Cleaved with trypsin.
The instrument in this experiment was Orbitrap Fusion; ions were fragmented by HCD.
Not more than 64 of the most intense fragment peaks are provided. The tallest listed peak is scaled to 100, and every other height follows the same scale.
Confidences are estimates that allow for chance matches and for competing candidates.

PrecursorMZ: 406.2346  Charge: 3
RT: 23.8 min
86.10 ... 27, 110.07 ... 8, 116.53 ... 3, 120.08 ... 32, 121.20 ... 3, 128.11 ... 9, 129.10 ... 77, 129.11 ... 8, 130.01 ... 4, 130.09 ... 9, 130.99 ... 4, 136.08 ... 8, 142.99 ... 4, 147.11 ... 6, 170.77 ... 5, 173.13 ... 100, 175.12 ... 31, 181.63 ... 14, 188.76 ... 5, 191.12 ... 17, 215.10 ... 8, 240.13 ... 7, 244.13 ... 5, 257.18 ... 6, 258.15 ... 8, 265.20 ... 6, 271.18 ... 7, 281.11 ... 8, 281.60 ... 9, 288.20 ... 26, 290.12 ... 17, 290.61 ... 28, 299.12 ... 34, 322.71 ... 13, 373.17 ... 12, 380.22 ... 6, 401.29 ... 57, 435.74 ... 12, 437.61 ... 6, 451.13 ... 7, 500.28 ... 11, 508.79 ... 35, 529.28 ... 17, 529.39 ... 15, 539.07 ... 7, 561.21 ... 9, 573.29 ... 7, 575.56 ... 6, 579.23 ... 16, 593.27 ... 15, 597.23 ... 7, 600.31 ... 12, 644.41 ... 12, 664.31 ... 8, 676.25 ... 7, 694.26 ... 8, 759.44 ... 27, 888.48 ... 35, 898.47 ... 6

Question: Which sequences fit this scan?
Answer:
1) SIKEDDKLIR (confident, 99%)

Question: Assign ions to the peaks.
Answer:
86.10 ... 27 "imm L/I", 110.07 ... 8 "?", 116.53 ... 3 "?", 120.08 ... 32 "?", 121.20 ... 3 "?", 128.11 ... 9 "?", 129.10 ... 77 "?", 129.11 ... 8 "imm R", 130.01 ... 4 "?", 130.09 ... 9 "?", 130.99 ... 4 "?", 136.08 ... 8 "?", 142.99 ... 4 "?", 147.11 ... 6 "?", 170.77 ... 5 "?", 173.13 ... 100 "a2", 175.12 ... 31 "y1", 181.63 ... 14 "?", 188.76 ... 5 "?", 191.12 ... 17 "?", 215.10 ... 8 "?", 240.13 ... 7 "?", 244.13 ... 5 "DK internal", 257.18 ... 6 "?", 258.15 ... 8 "?", 265.20 ... 6 "y4²⁺", 271.18 ... 7 "y2-NH3", 281.11 ... 8 "?", 281.60 ... 9 "?", 288.20 ... 26 "y2", 290.12 ... 17 "?", 290.61 ... 28 "?", 299.12 ... 34 "?", 322.71 ... 13 "y5²⁺", 373.17 ... 12 "KED internal", 380.22 ... 6 "y6²⁺", 401.29 ... 57 "y3", 435.74 ... 12 "y7-H2O²⁺", 437.61 ... 6 "?", 451.13 ... 7 "?", 500.28 ... 11 "y8-NH3²⁺", 508.79 ... 35 "y8²⁺", 529.28 ... 17 "?", 529.39 ... 15 "y4", 539.07 ... 7 "?", 561.21 ... 9 "?", 573.29 ... 7 "b5", 575.56 ... 6 "?", 579.23 ... 16 "?", 593.27 ... 15 "?", 597.23 ... 7 "?", 600.31 ... 12 "?", 644.41 ... 12 "y5", 664.31 ... 8 "?", 676.25 ... 7 "?", 694.26 ... 8 "?", 759.44 ... 27 "y6", 888.48 ... 35 "y7", 898.47 ... 6 "?"

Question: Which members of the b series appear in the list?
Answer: b5.

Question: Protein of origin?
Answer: Mitochondrial proton/calcium exchanger protein (LETM1, F4J9G6), residues 408 to 417 (other genes whose proteins hold it: 3).

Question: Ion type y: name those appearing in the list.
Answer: y1, y2, y3, y4, y5, y6, y7 and y8.